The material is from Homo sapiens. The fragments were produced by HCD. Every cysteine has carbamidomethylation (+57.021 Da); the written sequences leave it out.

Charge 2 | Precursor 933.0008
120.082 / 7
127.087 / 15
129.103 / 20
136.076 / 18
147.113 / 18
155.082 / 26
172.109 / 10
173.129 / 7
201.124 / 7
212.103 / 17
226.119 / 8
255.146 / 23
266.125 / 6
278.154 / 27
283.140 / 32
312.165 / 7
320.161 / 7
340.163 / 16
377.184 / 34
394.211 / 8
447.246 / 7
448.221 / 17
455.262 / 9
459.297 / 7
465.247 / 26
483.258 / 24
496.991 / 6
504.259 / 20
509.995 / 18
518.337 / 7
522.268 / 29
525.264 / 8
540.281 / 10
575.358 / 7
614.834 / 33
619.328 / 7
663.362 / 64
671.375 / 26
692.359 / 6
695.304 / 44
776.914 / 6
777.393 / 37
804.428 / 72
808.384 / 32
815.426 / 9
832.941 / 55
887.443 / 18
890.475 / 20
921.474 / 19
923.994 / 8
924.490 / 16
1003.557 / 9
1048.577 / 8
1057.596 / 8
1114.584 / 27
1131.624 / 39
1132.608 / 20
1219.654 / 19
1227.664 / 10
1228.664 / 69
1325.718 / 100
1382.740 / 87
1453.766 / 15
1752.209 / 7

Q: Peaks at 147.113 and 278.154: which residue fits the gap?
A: Observed difference: 131.041. Matching residue: methionine (M). Residue mass: 131.040.

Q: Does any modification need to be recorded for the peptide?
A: No.

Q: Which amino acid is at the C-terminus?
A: Lysine, K.

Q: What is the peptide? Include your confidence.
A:
#1 SLGPGAGPPPLLLGSASDMK - 0.99

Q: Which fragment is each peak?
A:
127.087	internal GP-CO
129.103	y1-H2O
147.113	y1
155.082	internal GP
173.129	a2
201.124	b2
212.103	internal GPG
226.119	internal PGA
278.154	y2
283.140	internal GPGA
394.211	b5-H2O
455.262	a6
465.247	b6-H2O
483.258	b6
518.337	internal PPPLL
522.268	b7-H2O
540.281	b7
614.834	y12 2+
663.362	y13 2+
695.304	y7
804.428	y17 2+
808.384	y8
832.941	y18 2+
921.474	y9
923.994	precursor-H2O 2+
924.490	precursor-NH3 2+
1114.584	y11-NH3
1228.664	y12
1325.718	y13
1382.740	y14
1453.766	y15

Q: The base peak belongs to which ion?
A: The peak at m/z 1325.718 is assigned to y13, which represents the last 13 residues (PPPLLLGSASDMK), charge 1+.